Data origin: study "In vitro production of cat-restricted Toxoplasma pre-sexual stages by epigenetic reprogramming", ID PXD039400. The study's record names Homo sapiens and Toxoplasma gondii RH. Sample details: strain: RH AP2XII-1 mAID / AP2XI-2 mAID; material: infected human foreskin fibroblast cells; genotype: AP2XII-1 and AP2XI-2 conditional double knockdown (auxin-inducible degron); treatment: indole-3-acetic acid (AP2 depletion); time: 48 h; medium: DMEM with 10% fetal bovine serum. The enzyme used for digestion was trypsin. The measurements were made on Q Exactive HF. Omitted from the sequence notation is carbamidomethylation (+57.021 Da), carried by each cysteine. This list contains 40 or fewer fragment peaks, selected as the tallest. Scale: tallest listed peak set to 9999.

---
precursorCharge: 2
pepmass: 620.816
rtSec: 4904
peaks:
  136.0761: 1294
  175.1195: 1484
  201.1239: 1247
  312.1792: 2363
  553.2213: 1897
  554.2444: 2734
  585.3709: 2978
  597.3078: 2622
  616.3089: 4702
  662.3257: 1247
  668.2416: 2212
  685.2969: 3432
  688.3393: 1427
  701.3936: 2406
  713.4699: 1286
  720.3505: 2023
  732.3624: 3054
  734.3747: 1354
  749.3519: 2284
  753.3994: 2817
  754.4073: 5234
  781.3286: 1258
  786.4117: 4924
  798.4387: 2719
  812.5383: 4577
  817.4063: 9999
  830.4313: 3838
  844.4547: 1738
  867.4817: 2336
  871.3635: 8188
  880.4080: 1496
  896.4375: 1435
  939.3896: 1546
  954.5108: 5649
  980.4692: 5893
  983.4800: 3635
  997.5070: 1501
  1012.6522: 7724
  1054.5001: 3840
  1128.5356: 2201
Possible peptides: {"IFYPSESELR": "fairly confident"}
Modifications: none; Chemical formula: C57H85N13O18; Theoretical neutral mass: 1239.6136 Da; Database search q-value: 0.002; From protein: Alpha-1,3-mannosyl-glycoprotein 2-beta-N-acetylglucosaminyltransferase (BN1205_080370, V4ZMX5); Measured neutral mass: 1239.617 Da
Identified fragments:
  817.4063 y7
  980.4692 y8
  720.3505 y6
  175.1195 y1
  136.0761 immonium Y